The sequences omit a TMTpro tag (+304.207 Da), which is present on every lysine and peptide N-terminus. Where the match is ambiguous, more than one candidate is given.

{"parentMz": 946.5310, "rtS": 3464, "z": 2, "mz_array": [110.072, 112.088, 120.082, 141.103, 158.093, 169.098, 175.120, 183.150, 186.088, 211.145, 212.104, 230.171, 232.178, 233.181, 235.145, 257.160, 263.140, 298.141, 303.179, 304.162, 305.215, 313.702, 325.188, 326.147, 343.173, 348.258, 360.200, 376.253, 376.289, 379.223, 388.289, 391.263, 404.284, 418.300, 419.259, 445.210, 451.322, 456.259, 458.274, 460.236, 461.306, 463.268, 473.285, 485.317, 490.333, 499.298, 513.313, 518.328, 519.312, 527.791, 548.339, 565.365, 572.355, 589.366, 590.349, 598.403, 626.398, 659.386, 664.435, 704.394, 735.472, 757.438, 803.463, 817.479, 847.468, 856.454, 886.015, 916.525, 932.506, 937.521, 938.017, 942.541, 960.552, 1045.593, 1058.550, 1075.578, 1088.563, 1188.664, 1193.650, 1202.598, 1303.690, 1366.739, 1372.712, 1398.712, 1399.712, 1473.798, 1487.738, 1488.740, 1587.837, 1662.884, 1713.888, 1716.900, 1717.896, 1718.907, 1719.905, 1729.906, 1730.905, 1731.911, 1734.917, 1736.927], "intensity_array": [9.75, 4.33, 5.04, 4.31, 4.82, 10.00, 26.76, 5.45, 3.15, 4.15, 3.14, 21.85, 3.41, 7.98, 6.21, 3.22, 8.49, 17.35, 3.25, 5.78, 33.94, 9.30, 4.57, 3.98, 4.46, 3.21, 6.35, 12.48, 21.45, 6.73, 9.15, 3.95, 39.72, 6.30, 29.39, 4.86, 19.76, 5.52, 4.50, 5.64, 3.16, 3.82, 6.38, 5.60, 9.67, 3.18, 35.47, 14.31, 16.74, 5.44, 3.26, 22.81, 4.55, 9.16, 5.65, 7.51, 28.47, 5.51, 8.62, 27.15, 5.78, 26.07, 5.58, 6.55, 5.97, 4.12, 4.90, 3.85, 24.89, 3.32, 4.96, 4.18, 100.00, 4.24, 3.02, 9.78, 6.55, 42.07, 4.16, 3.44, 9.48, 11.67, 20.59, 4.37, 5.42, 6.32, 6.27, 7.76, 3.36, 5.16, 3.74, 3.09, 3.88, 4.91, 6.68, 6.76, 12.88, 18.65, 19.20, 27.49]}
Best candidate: NVADIDLSTSVLGQR
Posterior probability: 0.99
PTMs: only the fixed ones | Elemental formula: C74[13C]7H139N21[15N]2O28 | Error: +7.3 ppm | Explained intensity: 39% | Backbone bonds with an ion: 13 of 14 | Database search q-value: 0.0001 | Taxon: Mus musculus | Neutral mass: 1891.047 Da | Residues the ladder does not order: S8-T9
Explained peaks: [(960.552, "y_9"), (1188.664, "y_11"), (305.215, "whole tag"), (419.259, "b_1"), (704.394, "b_4"), (175.120, "y_1"), (932.506, "b_6"), (518.328, "b_2"), (1075.578, "y_10"), (490.333, "a_2"), (1303.690, "y_12"), (589.366, "b_3"), (817.479, "b_5"), (473.285, "y_4"), (360.200, "y_3"), (1473.798, "y_14"), (847.468, "y_8"), (456.259, "y_4-NH3"), (659.386, "y_6"), (938.017, "precursor-NH3^2"), (158.093, "y_1-NH3"), (572.355, "y_5"), (343.173, "y_3-NH3"), (112.088, "imm R-NH3"), (1045.593, "b_7"), (942.541, "y_9-H2O"), (391.263, "a_1"), (937.521, "precursor-H2O^2"), (303.179, "y_2"), (1058.550, "y_10-NH3")]

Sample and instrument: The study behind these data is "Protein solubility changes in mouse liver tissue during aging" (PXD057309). The material is from Mus musculus. The study examines how protein solubility changes in mouse liver with age, profiling soluble and insoluble (insolubilome) protein fractions. Liver tissue fractions from mice of different ages were TMT 18-plex labelled, pooled and fractionated, so each run holds all conditions. The sample: run type: fraction series; material: liver; fraction: 48. Peptides were produced with trypsin as the protease. MS/MS on Orbitrap Exploris 480, fragmentation by HCD.